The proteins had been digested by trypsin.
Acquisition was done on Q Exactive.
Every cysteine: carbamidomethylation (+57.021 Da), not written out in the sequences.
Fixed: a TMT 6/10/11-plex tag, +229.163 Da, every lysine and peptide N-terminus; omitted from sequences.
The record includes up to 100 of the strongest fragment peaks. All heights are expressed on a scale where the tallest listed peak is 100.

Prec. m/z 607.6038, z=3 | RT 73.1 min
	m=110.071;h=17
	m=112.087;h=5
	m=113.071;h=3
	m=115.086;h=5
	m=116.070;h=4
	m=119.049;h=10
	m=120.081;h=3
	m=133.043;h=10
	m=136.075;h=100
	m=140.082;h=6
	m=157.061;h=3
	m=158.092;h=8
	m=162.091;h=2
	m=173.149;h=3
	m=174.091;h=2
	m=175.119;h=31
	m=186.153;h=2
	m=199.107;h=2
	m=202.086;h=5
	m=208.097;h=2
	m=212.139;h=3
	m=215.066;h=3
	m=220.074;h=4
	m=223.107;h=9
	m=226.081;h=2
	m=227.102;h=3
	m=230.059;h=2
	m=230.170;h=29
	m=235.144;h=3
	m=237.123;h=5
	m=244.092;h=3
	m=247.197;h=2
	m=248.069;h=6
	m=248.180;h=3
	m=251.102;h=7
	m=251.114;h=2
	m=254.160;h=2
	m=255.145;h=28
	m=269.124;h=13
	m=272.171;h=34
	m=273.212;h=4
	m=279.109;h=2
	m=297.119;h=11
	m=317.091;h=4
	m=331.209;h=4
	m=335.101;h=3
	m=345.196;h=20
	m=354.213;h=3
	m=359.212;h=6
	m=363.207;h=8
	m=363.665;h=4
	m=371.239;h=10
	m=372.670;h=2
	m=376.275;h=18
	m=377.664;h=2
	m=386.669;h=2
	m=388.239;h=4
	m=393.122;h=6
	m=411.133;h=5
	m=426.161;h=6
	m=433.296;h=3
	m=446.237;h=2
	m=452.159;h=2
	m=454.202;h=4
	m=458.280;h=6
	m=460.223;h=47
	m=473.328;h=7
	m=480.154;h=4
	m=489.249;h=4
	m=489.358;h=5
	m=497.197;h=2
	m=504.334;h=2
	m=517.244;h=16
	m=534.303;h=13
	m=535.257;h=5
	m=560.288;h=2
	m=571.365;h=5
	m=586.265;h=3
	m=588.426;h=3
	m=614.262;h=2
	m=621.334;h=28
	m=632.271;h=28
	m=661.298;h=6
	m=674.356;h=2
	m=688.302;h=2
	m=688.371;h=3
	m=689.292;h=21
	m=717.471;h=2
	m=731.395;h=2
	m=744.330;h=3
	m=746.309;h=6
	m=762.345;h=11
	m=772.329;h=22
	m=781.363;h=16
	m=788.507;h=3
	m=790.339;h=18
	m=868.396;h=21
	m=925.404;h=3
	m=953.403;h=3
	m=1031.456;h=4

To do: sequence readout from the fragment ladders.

With m/z 607.6038 and charge 3+, the precursor has a neutral mass of 1819.790 Da.

y series read C-terminus first; origin at water plus a proton (19.018):
y1 175.119: +156.101 = R
y2 272.171: +97.052 = P
y3 371.239: +99.068 = V
y4 534.303: +163.064 = Y
y5 621.334: +87.031 = S
y6 781.363: +160.029 = C(+57.02)
y7 868.396: +87.033 = S
y8 1031.456: +163.060 = Y
Whole peptide (MH+) minus the last y ion: 789.34 = an unresolved gap

b ladder, starting at 1.007 for a proton, read from the N-terminus:
b1 345.196: +344.189 = D with the terminal +229.16
b2 460.223: +115.027 = maybe D
b3 517.244: +57.021 = G
b4 632.271: +115.027 = maybe D
b5 689.292: +57.021 = G
b6 790.339: +101.047 = T
b7 953.403: +163.064 = Y

These singly charged ions give only part of the sequence: D<gap 115.027>G<gap 115.027>GTYSCSYVPR.

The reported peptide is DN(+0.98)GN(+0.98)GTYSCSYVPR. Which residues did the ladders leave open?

The gap of 115.027 is N(+0.98), calculated 115.027.
The gap of 115.027 is N(+0.98), calculated 115.027.
Calculated mass 1819.789 Da; observed 1819.790 Da.

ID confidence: confident, 99%
Peak identities: 175.12 is y1, 272.17 is y2, 371.24 is y3, 534.30 is y4, 621.33 is y5, 781.36 is y6, 868.40 is y7, 1031.46 is y8, 345.20 is b1, 460.22 is b2, 517.24 is b3, 632.27 is b4, 689.29 is b5, 790.34 is b6, 953.40 is b7, 158.09 is y1-NH3, 254.16 is y2-H2O, 255.15 is y2-NH3, 354.21 is y3-NH3, 586.27 is y10-H2O²⁺, 614.26 is b4-H2O, 772.33 is b6-H2O, 489.25 is a3, 661.30 is a5, 762.35 is a6, 925.40 is a7, 220.07 is int. SC-CO, 223.11 is int. YS-CO, 230.06 is int. SC-H2O, 248.07 is int. SC, 251.10 is int. YS, 317.09 is int. SCS-H2O, 335.10 is int. SCS, 393.12 is int. YSC-H2O, 411.13 is int. YSC, 112.09 is immonium R-NH3, 133.04 is immonium C(cam), 136.08 is immonium Y, 230.17 is intact tag